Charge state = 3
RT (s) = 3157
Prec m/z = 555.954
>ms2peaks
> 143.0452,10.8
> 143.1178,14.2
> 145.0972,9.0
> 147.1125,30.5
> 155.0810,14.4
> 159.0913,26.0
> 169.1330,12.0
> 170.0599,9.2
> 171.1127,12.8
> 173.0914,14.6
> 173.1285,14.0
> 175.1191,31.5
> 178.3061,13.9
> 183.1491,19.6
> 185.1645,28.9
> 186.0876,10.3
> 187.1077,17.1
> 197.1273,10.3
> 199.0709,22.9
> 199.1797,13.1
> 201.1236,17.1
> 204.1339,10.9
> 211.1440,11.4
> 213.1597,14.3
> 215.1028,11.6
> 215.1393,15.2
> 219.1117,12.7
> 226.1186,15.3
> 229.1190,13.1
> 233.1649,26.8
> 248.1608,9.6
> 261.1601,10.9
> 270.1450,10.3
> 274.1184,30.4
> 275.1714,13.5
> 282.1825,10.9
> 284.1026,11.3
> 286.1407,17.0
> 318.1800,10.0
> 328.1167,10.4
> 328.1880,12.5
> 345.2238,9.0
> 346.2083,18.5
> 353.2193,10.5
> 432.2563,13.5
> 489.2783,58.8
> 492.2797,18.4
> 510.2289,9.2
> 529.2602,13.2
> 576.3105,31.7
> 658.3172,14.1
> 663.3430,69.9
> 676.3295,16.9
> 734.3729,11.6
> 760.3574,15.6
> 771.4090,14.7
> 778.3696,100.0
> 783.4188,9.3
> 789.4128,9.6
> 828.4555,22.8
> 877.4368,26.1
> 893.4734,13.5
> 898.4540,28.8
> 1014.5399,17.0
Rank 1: ATADVAFIVDSSGSIGR
Certainty: confident, 99%
Mods: none
Chemical formula: C71H116N20O26
Bonds covered: 11 of 16
Measured neutral mass: 1664.840 Da
Residues whose order the peaks leave open: A1-T2, A3-A6, I15-G16
Interpreted peaks:
143.1178  internal VA-CO
145.0972  a2
155.0810  b2-H2O
171.1127  internal VA
173.0914  b2
173.1285  internal SI-CO
175.1191  y1
185.1645  internal IV-CO
187.1077  internal DV-CO
201.1236  internal SI
213.1597  internal IV
215.1028  internal DV
219.1117  internal AF
226.1186  b3-H2O
233.1649  internal FI-CO
261.1601  internal FI
286.1407  internal ADV
318.1800  internal VAF
328.1880  internal IVD
345.2238  y3
432.2563  y4
489.2783  y5
529.2602  b6
576.3105  y6
658.3172  b7-H2O
663.3430  y7
676.3295  b7
760.3574  y8-H2O
771.4090  b8-H2O
778.3696  y8
789.4128  b8
877.4368  y9

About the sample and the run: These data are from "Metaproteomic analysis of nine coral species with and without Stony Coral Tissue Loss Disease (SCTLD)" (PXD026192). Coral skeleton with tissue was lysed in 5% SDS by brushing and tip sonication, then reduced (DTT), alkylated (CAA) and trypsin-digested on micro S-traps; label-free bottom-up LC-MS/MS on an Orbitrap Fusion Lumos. The proteins were cleaved with trypsin. Instrument = Orbitrap Fusion Lumos.